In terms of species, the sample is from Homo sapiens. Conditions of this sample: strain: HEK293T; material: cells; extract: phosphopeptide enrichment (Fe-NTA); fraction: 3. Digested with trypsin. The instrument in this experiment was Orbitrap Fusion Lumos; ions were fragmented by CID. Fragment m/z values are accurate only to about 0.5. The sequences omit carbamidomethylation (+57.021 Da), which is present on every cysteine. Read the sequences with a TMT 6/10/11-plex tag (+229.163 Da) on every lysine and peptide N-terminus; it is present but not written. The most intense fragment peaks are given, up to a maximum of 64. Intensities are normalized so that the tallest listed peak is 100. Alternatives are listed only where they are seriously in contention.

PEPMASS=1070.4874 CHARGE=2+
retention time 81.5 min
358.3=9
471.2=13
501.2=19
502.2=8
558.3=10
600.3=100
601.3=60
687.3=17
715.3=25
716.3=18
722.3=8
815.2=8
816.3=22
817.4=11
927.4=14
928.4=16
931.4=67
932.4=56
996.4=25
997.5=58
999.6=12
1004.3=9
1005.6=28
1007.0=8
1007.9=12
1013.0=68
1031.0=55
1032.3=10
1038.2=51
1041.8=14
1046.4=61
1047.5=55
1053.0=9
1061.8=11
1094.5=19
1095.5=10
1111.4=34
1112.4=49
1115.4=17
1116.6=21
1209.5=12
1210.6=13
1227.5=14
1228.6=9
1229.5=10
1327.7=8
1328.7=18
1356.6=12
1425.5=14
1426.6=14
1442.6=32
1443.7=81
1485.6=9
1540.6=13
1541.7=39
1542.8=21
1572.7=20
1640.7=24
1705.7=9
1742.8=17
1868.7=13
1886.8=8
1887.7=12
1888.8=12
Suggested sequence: AGLSEEDDS[Phospho]LVDVYYR, 0.99
Elemental formula: C87[13C]4H140N20[15N]O36P
Mass error: -0.4 ppm
Intensity explained: 41%
Protein's organism: Homo sapiens
Observed mass: 2138.960 Da
Annotated peaks: y3 501.2, y4 600.3, y5 715.3, y7 927.4, y8 1094.5, y9 1209.5, b2 358.3, b3 471.2, b4 558.3, b5 687.3, b6 816.3, b7 931.4, b8 1046.4, b11 1425.5, b12 1540.6, y8-H3PO4 996.4, y9-H3PO4 1111.4, b9-H3PO4 1115.4, b11-H3PO4 1327.7, b12-H3PO4 1442.6, b12-H3PO4++ 722.3, b13-H3PO4 1541.7, y3 isotope 502.2, b6 isotope 817.4, y8 isotope 1095.5, b11 isotope 1426.6, b13-H3PO4 isotope 1542.8